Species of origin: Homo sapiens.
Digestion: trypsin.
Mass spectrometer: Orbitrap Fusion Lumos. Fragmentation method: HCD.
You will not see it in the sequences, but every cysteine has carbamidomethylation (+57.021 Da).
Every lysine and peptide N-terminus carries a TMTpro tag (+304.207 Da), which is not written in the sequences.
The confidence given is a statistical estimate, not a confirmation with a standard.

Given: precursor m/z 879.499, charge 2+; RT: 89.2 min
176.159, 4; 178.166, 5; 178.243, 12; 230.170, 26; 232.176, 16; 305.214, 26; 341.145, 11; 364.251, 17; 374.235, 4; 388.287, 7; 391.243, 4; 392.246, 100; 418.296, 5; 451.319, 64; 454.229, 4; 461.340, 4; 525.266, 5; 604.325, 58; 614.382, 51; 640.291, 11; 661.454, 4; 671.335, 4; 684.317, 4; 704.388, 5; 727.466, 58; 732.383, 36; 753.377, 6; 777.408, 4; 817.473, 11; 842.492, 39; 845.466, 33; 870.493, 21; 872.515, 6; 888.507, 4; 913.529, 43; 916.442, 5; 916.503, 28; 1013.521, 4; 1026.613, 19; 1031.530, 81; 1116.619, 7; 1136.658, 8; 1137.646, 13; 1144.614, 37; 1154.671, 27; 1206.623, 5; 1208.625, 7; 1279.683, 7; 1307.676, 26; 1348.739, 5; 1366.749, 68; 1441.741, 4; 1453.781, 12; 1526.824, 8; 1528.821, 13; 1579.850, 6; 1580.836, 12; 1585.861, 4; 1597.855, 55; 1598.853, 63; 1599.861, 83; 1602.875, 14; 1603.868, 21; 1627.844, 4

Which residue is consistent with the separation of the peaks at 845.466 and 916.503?
Peak-to-peak difference 71.037; matches alanine (A), residue mass 71.037.

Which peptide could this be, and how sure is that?
SPDQLADLYK (firm, 99%)

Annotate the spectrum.
305.214 -> cleaved tag; 341.145 -> internal-PDQ; 364.251 -> a1; 392.246 -> b1; 451.319 -> y1; 454.229 -> internal-PDQL; 525.266 -> internal-PDQLA; 604.325 -> b3; 614.382 -> y2; 640.291 -> internal-PDQLAD; 704.388 -> a4; 727.466 -> y3; 732.383 -> b4; 817.473 -> a5; 842.492 -> y4; 845.466 -> b5; 870.493 -> prec-H2O++; 888.507 -> a6; 913.529 -> y5; 916.503 -> b6; 1013.521 -> b7-H2O; 1026.613 -> y6; 1031.530 -> b7; 1116.619 -> a8; 1136.658 -> y7-H2O; 1137.646 -> y7-NH3; 1144.614 -> b8; 1154.671 -> y7; 1279.683 -> a9; 1307.676 -> b9; 1348.739 -> y9-H2O; 1366.749 -> y9

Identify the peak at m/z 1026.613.
The signal at m/z 1026.613 is annotated y6: the last 6 residues (LADLYK), charge 1+.

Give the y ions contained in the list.
y1, y2, y3, y4, y5, y6, y7 and y9.

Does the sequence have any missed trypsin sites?
Count: 0.